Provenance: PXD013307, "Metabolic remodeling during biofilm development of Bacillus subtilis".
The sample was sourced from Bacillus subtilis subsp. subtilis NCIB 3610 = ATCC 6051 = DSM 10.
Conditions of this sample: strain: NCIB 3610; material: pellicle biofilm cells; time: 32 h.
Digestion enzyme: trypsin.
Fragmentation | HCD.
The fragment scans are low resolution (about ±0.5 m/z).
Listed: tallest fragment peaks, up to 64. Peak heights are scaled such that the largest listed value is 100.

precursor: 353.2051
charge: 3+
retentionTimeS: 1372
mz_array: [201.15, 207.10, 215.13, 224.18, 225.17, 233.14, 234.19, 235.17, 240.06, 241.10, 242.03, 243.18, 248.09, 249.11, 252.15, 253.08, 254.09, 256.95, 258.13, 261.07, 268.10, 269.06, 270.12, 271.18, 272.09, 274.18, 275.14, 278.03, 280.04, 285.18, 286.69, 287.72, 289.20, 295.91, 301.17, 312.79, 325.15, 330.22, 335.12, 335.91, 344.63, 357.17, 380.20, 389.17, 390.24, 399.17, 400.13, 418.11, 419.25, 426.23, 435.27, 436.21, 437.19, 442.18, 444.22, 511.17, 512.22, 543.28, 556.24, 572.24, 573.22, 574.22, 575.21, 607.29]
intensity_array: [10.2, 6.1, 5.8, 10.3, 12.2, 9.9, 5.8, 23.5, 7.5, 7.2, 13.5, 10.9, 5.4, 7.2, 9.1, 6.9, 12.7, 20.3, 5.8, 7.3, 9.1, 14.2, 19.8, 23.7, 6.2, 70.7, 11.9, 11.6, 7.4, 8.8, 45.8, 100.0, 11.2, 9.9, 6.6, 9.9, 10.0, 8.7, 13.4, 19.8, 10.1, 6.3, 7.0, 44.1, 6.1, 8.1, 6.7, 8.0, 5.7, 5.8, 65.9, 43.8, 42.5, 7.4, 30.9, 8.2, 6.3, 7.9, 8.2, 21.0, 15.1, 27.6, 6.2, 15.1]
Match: LKAENIDVR (prob. 98%)
Modified residues: none
Calculated mass: 1056.5928 Da
Error: +0.7 ppm
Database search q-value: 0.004
Protein: SCO1 protein homolog (ypmQ, P54178)
Protein positions: 82-90
Organism: Bacillus subtilis
Neutral mass: 1056.593 Da
Fragment annotation:
274.18 y(2)+
389.17 y(3)+
242.03 b(2)+
335.12 b(6)++
225.17 b(2)-NH3+
224.18 b(2)-H2O+
285.18 a(3)+
556.24 b(5)+
390.24 y(3)+ 13C